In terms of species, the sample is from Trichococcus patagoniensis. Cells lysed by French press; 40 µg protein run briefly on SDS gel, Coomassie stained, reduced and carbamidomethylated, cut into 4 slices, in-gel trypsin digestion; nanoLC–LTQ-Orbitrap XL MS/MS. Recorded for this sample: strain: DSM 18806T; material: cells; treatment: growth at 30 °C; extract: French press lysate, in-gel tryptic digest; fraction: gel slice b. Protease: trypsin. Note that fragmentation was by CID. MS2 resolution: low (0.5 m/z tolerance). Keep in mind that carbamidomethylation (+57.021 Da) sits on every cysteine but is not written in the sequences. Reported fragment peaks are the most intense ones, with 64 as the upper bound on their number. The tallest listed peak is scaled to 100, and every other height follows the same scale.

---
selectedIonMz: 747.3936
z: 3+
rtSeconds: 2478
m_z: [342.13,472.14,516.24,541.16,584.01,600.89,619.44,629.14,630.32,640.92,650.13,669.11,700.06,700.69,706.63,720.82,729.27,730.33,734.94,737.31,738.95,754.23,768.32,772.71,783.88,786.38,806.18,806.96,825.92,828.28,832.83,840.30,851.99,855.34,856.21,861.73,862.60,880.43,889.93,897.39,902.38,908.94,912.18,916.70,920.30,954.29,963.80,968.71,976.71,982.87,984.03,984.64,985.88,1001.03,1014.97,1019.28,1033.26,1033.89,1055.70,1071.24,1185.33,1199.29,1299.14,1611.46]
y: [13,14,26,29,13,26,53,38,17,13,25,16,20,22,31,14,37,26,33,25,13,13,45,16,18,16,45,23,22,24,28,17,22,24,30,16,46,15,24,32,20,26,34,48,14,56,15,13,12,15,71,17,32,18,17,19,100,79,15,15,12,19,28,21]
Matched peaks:
  516.24 y4
  541.16 b5
  629.14 y5
  630.32 y5 M+1
  650.13 b12²⁺
  669.11 b6
  700.06 y6
  706.63 b13²⁺
  737.31 y13²⁺
  768.32 b7
  786.38 y14²⁺
  806.18 b15²⁺
  828.28 y7
  862.60 b16²⁺
  897.39 b8
  920.30 b17²⁺
  984.03 b18²⁺
  1033.26 b19²⁺
  1185.33 y10
  1611.46 b15
Call: IDALQQVESAEDLQALNQVR, confident
Modified residues: none; Chemical formula: C94H158N28O35; Calculated monoisotopic mass: 2239.1444 Da; Explained intensity: 38%; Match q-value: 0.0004; Order not shown by the fragments: I1-Q5, S9-A10, E11-D12